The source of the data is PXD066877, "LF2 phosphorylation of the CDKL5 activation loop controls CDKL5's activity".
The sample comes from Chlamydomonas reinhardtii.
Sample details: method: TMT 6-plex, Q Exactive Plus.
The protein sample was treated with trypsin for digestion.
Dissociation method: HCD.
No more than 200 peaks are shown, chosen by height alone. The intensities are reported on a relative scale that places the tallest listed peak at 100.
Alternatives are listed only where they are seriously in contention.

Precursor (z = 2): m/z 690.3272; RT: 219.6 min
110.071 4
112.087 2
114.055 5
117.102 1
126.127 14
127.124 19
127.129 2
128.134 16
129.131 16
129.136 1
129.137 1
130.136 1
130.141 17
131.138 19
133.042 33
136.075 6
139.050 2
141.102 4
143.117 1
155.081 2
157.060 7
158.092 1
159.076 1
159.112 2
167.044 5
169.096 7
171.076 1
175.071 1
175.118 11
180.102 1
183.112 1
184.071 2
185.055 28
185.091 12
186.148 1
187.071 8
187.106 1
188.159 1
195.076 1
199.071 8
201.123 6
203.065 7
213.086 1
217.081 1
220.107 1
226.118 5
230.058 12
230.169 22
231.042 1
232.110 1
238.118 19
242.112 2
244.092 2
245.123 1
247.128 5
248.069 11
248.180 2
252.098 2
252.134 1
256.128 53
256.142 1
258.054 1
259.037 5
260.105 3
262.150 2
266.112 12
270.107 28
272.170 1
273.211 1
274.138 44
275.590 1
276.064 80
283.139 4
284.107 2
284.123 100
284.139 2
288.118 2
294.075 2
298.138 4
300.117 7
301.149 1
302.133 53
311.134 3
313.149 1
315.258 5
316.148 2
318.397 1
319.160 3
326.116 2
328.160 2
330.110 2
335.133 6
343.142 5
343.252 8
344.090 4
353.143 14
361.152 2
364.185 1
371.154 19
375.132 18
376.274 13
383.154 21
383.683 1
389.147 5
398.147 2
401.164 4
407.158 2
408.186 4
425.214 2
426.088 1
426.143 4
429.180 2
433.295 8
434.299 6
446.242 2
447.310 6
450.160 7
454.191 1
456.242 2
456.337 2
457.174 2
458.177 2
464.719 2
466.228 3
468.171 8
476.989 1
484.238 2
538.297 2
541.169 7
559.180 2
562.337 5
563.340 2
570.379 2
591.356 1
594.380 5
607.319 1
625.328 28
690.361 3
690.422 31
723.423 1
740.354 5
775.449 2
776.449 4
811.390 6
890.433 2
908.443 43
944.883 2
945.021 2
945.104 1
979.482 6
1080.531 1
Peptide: (+42.01)-AADTAPADSLYSR
ID confidence: almost certain
Modifications: acetylation on the N-terminus
Calculated mass: 1378.6365 Da
Error: +2.4 ppm
Explained intensity: 24%
From protein: Putative truncated hemoglobin (THB1, A8JAR4)
Order not shown by the fragments: none
Labelled peaks: y1 175.118, y2 262.150, y3 425.214, y4 538.297, y5 625.328, y6 740.354, y7 811.390, y8 908.443, y9 979.482, y10 1080.531, b1 114.055, b2 185.091, b3 300.117, b4 401.164, y1-NH3 158.092, y2-NH3 245.123, y3-NH3 408.186, y5-H2O 607.319, y8-H2O 890.433, b4-H2O 383.154, b5-H2O 454.191, imm. R-NH3 112.087, imm. Y 136.075, tag reporter 126.127, tag reporter 127.124, tag reporter 127.129, tag reporter 128.134, tag reporter 129.131, tag reporter 129.136, tag reporter 129.137, tag reporter 130.136, tag reporter 130.141, tag reporter 131.138